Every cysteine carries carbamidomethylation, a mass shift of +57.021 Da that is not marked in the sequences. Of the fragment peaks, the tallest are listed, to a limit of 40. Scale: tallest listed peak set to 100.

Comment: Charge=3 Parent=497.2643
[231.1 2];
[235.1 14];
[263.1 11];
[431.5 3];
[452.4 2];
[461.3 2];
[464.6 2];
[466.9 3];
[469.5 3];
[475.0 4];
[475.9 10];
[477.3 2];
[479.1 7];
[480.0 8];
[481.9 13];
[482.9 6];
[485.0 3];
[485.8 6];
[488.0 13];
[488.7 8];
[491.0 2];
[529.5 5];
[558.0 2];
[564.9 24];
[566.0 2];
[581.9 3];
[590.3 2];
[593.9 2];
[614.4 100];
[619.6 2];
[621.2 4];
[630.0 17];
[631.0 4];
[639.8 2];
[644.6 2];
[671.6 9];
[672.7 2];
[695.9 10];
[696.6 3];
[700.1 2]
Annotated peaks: 529.5 = y9^2+ | 564.9 = y10^2+ | 614.4 = y11^2+ | 695.9 = y12^2+ | 263.1 = b2 | 558.0 = b10^2+ | 235.1 = a2
Match: VYVAVNAIFHNDK
Reliability: secure, 99%
Mods: none; Chemical formula: C69H104N18O19; Calculated monoisotopic mass: 1488.7725 Da; Intensity explained: 51%; Source protein: tRNA hydroxylation protein P2 (trhP2, O32035); Location: 61-73; Observed mass: 1488.771 Da

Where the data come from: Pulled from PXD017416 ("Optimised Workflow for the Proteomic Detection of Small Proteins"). Species of origin: Bacillus subtilis subsp. subtilis str. 168. Sample conditions: strain: 168 trp+; material: cells; extract: Lys-C digest; method: LTQ Orbitrap Elite, CID. Fragment ions were generated by CID. MS2 resolution: low (0.5 m/z tolerance).